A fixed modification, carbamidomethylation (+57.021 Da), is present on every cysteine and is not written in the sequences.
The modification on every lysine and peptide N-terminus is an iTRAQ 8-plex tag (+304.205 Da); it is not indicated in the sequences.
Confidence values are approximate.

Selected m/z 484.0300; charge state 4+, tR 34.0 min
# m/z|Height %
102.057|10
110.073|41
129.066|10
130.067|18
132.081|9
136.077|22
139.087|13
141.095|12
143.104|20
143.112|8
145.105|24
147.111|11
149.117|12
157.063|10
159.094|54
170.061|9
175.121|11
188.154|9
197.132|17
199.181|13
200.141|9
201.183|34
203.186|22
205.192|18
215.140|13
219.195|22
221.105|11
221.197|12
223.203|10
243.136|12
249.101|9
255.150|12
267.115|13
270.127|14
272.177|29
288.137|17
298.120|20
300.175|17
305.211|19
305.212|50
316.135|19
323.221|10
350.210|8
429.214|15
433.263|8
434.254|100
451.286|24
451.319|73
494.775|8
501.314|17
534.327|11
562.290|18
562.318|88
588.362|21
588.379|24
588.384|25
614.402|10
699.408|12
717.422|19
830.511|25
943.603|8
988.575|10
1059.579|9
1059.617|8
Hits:
1. EQIEWLIEHK, 99%
Molecular formula: C75[13C]14H141N21[15N]2O24; Calculated monoisotopic mass: 1932.0930 Da; Precursor error: -1.1 ppm; Share of listed intensity explained: 43%; Protein match: Cullin-5 (CUL5, G1FQD7); Position in protein: 755-764; Stretches of unproven order: I3-W5
Peak labels: b1 = 434.25, b2 = 562.32, y1 = 451.32, Imm-W = 159.09, whole tag = 305.21, Imm-H = 110.07, y4 = 830.51, y2 = 588.38, y3 = 717.42, internal IEW = 429.21, y3-H2O = 699.41, a2 = 534.33, Imm-E = 102.06, y3-H2O 2+ = 350.21, y5 = 943.60

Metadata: The sample was sourced from Felis catus. Recorded for this sample: time: 7 days post-infection. The peptides come from proteins digested with trypsin. The instrument was TripleTOF 5600.